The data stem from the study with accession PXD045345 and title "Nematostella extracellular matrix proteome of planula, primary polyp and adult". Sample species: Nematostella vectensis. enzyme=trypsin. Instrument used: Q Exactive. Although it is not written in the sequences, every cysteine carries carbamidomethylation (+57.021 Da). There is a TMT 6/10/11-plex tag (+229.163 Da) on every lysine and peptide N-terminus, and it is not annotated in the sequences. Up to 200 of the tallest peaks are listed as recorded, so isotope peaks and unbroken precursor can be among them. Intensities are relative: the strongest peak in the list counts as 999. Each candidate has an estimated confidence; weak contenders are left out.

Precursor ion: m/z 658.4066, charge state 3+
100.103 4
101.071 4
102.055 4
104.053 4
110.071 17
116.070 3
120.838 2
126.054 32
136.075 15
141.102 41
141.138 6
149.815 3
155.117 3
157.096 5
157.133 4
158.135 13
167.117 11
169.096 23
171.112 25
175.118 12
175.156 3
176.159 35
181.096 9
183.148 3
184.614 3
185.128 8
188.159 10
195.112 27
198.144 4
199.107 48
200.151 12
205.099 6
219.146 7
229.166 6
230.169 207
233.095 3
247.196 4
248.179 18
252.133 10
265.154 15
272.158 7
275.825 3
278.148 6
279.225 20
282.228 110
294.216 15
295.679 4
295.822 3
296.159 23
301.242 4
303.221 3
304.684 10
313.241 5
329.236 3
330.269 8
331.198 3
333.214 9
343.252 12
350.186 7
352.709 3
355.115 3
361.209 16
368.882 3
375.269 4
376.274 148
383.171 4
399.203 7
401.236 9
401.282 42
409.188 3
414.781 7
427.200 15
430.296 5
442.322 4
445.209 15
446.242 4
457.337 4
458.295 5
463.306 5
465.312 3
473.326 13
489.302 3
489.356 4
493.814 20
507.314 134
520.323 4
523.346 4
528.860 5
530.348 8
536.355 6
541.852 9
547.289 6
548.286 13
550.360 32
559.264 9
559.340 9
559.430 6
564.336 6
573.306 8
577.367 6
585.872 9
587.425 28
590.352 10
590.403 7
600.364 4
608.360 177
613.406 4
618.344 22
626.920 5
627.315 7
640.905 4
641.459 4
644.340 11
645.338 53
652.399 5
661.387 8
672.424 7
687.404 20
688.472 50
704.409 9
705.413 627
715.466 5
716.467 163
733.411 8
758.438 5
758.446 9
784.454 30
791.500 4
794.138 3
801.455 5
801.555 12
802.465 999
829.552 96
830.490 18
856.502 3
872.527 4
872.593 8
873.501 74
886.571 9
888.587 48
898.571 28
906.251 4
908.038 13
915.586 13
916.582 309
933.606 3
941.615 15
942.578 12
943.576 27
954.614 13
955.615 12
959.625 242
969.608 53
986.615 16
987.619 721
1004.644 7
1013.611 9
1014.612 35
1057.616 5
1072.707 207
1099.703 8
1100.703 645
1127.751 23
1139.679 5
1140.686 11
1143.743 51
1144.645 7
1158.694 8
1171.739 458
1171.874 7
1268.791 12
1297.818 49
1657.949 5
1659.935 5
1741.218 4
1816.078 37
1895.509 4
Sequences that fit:
#1 KEISALAPPTMK	high
Chemical formula: C81[13C]12H160N17[15N]3O23S; Calculated mass: 1972.2000 Da; Error: -1.0 ppm; Matched intensity: 82%; Cleavages seen: 11 of 11; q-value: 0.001; Neutral mass: 1972.198 Da; Residues the ladder does not order: none
Fragment annotation:
102.055	imm E
104.053	imm M
141.102	internal-AP-28
157.133	internal-AL-28
167.117	internal-PP-28
169.096	internal-AP
171.112	internal-PT-28
181.096	internal-PT-18
185.128	internal-AL
195.112	internal-PP
199.107	internal-PT
205.099	internal-TM-28
230.169	whole tag
233.095	internal-TM
272.158	internal-ISA
278.148	internal-PPT-18
294.216	b1^2
295.679	y3-18^2
296.159	internal-PPT
304.684	y3^2
376.274	y1
427.200	internal-PPTM
489.302	y2-18
507.314	y2
541.852	b6-18^2
559.430	a1
577.367	b7-18^2
587.425	b1
590.352	y3-18
608.360	y3
652.399	precursor-18^3
687.404	y4-18
688.472	a2
705.413	y4
716.467	b2
784.454	y5-18
801.555	a3
802.465	y5
829.552	b3
873.501	y6
888.587	a4
898.571	b4-18
916.582	b4
959.625	a5
969.608	b5-18
987.619	b5
1057.616	y8
1072.707	a6
1100.703	b6
1143.743	a7
1144.645	y9
1171.739	b7
1268.791	b8